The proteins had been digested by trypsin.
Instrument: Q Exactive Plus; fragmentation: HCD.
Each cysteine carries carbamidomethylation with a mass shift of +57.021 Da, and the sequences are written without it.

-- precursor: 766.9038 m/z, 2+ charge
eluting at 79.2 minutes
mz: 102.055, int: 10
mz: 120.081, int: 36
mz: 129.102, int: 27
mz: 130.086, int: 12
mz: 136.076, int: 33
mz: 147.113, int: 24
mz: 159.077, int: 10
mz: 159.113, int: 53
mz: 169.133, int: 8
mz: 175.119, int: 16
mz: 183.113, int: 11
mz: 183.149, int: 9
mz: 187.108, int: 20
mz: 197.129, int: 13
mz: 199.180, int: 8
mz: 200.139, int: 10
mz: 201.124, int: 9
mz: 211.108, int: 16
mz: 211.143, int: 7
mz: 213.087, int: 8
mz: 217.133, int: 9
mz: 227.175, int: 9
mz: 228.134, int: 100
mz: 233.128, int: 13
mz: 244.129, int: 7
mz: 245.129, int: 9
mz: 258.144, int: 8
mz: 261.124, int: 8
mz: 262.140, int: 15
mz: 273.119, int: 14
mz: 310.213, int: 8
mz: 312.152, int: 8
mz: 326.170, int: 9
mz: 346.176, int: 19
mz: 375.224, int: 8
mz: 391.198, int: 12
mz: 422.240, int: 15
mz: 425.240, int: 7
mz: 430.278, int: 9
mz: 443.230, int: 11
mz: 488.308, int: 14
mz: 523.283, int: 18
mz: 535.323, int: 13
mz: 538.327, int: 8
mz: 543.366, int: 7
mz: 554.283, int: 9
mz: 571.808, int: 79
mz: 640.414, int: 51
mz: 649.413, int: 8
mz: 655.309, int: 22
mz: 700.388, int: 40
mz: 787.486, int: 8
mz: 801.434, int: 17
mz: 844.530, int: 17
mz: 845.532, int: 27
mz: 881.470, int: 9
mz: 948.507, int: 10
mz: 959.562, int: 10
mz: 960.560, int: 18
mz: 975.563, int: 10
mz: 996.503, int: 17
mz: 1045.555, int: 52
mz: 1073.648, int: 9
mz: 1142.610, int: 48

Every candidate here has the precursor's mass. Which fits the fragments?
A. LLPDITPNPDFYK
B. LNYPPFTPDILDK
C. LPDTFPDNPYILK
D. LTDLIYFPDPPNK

Candidate B.

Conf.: 99%
Identified fragments: y1 at 147.11; y2 at 262.14; y3 at 375.22; y4 at 488.31; y6 at 700.39; y7 at 801.43; y8 at 948.51; y9 at 1045.56; y9++ at 523.28; y10 at 1142.61; y10++ at 571.81; b2 at 228.13; b3 at 391.20; y1-H2O at 129.10; y1-NH3 at 130.09; y2-H2O at 244.13; b2-NH3 at 211.11; a2 at 200.14; internal-IL-CO at 199.18; internal-PD at 213.09; internal-PF-CO at 217.13; internal-IL at 227.18; internal-YP-CO at 233.13; internal-PF at 245.13; internal-YP at 261.12; internal-PDI at 326.17; internal-PFT at 346.18; internal-PPFT at 443.23; internal-PDILD at 554.28; internal-PPFTPD at 655.31; immonium F at 120.08; immonium Y at 136.08
Another precursor seems to contribute: SVGNTIDPVILFQK (2+), giving b2 at 187.11; y3 at 422.24; y4 at 535.32; y7 at 844.53; y8 at 959.56